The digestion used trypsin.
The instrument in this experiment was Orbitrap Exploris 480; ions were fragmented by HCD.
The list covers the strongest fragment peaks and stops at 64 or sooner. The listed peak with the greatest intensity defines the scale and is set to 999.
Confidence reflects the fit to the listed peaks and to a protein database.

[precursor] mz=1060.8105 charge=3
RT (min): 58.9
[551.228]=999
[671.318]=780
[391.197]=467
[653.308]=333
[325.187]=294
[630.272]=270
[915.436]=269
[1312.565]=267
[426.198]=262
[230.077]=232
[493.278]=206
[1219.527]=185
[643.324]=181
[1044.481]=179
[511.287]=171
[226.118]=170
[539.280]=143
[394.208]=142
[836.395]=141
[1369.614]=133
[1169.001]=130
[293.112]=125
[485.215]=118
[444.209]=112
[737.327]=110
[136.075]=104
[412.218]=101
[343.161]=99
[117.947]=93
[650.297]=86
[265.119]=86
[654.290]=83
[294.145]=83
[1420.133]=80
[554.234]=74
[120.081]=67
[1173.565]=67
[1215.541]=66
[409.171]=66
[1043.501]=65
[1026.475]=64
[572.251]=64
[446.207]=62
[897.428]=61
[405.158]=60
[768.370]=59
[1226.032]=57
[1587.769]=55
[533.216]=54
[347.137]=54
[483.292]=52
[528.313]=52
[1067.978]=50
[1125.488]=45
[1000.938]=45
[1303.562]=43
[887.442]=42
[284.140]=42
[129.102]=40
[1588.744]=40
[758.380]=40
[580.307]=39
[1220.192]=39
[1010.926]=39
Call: DNLTLWTSDMTDEAGDEIKEASKPEGGAAE (prob. 90%)
Modifications: none | Error: +0.3 ppm | Explained intensity: 24% | Bond coverage: 12 of 29 | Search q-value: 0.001 | Order taken from the database: D1-N2, M10-A14, G15-I18, K19-K23, E25-E30
Identified fragments: 533.216 -> y6, 630.272 -> y7, 1173.565 -> y12, 1587.769 -> y16, 1067.978 -> y21++, 1125.488 -> y22++, 1169.001 -> y23++, 1219.527 -> y24++, 1312.565 -> y25++, 230.077 -> b2, 343.161 -> b3, 444.209 -> b4, 1303.562 -> y25-H2O++, 426.198 -> b4-H2O, 539.280 -> b5-H2O, 412.218 -> KPEG internal